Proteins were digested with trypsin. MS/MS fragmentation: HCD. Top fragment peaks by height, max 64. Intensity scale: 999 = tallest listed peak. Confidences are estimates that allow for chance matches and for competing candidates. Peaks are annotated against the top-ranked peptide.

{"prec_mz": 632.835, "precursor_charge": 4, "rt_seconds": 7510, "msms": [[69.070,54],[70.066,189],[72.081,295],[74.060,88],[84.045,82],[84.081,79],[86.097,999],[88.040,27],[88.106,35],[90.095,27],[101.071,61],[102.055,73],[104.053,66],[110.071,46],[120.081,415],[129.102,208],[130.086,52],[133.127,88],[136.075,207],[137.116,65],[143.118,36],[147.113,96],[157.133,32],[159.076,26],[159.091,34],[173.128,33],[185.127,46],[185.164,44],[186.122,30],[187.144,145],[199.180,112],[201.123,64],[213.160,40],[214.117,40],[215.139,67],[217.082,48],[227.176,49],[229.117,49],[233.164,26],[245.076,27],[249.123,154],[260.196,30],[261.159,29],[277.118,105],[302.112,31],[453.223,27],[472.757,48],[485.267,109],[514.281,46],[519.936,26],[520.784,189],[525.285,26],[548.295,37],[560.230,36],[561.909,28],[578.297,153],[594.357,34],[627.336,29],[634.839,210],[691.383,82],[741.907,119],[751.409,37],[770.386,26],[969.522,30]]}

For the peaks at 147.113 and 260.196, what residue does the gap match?
The separation is 113.083, consistent with leucine or isoleucine (L/I) at residue mass 113.084.

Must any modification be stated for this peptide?
No modifications to list.

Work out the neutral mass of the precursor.
Computed: 2527.311 Da. Method: (m/z − 1.00728) × 4.

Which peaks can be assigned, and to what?
86.10 imm. L/I | 120.08 imm. F | 634.84 y11 2+ | 129.10 y1-H2O | 136.08 imm. Y | 520.78 y9 2+ | 70.07 imm. P | 249.12 a2 | 578.30 y10 2+ | 187.14 int. IT-CO | 741.91 y13 2+ | 199.18 int. II-CO | 485.27 y8 2+ | 277.12 b2 | 147.11 y1 | 74.06 y1 2+ | 691.38 y12 2+ | 84.05 imm. E-H2O | 84.08 imm. K-NH3 | 102.06 imm. E | 215.14 int. IT | 201.12 int. ID-CO | 130.09 y1-NH3 | 227.18 int. II | 229.12 int. ID | 110.07 imm. H | 751.41 y19 3+ | 260.20 y2 | 969.52 y8 | 261.16 int. FI | 88.04 imm. D | 233.16 int. FI-CO

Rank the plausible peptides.
FETTKYYITIIDAPGHRDFIK (0.99)

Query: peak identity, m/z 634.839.
The peak at m/z 634.839 is assigned to y11 2+, which represents the last 11 residues (IDAPGHRDFIK), charge 2+.